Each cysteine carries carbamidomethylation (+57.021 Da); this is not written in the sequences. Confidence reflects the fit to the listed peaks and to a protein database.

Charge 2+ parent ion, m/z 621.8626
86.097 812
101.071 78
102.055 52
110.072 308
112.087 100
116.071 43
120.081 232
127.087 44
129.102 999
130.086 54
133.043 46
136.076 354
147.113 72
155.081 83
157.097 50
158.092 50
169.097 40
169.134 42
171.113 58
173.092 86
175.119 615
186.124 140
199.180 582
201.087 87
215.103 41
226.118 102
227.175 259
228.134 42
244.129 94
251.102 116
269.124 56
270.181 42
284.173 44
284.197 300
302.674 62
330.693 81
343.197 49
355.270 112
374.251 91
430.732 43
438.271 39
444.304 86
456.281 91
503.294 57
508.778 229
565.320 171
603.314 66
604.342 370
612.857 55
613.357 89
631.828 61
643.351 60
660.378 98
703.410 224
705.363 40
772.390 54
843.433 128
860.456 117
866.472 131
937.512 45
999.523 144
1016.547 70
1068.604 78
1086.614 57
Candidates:
#1 LLGVAESEIRR: 99%
Monoisotopic mass: 1241.7092 Da | Precursor mass error: +1.2 ppm | Explained intensity: 61% | Cleavages seen: 7 of 10 | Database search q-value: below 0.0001 | Protein: Carbamoyl phosphate synthase large chain (carB, B6END0) | Position in protein: 505-515 | Protein's organism: Aliivibrio salmonicida
Peaks accounted for: {"internal GV-CO": 129.102, "L/I immonium": 86.097, "y1": 175.119, "a2": 199.180, "b3": 284.197, "b2": 227.175, "y9(2+)": 508.778, "y10(2+)": 565.320, "y9-NH3": 999.523, "y7-NH3": 843.433, "y7": 860.456, "R-NH3 immonium": 112.087, "y5": 660.378, "internal AE": 201.087, "y3": 444.304, "internal AE-CO": 173.092, "y5(2+)": 330.693, "b10": 1068.604, "y9": 1016.547, "y5-NH3": 643.351, "internal LG": 171.113, "parent-H2O(2+)": 612.857, "y6-NH3": 772.390, "E immonium": 102.055, "y1-NH3": 158.092, "internal GV": 157.097, "y7(2+)": 430.732, "internal LGV": 270.181, "internal GVA": 228.134}

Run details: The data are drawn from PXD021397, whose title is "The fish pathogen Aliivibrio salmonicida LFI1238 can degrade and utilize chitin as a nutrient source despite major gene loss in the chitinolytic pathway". The biological source of the sample is Aliivibrio salmonicida LFI1238. Proteins were digested with trypsin. Fragmentation: HCD; instrument: Q Exactive.